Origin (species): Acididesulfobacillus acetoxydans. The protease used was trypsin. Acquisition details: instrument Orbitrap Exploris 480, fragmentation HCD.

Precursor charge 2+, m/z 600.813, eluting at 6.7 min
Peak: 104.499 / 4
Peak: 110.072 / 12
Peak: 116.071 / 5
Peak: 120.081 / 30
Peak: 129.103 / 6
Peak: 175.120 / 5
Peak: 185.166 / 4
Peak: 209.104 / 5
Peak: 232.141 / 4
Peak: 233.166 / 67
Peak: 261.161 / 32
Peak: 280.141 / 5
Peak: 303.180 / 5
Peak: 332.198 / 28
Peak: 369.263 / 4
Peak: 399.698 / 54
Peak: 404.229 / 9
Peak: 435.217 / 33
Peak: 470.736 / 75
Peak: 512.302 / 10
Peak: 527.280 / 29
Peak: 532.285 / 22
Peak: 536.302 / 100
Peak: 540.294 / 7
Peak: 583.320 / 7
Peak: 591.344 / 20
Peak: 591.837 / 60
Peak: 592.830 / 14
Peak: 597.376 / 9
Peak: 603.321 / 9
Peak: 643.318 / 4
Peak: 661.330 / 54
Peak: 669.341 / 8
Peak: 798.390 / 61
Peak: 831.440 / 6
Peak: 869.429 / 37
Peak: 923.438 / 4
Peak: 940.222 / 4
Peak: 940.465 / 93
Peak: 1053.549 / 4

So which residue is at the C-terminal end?
Arginine [R].

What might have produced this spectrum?
FIAAHEQTAGR [99%]

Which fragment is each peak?
175.120 y1 | 232.141 y2 | 303.180 y3 | 404.229 y4 | 532.285 y5 | 661.330 y6 | 798.390 y7 | 399.698 y7^2 | 869.429 y8 | 435.217 y8^2 | 940.465 y9 | 470.736 y9^2 | 1053.549 y10 | 527.280 y10^2 | 261.161 b2 | 332.198 b3 | 540.294 b5 | 669.341 b6 | 643.318 y6-H2O | 923.438 y9-NH3 | 233.166 a2 | 512.302 a5 | 209.104 AH internal | 280.141 AAH internal | 110.072 Imm-H | 120.081 Imm-F
Likely also present: VLRIDRENGK (2+), giving 369.263 b3 | 597.376 b5 | 603.321 y5 | 831.440 y7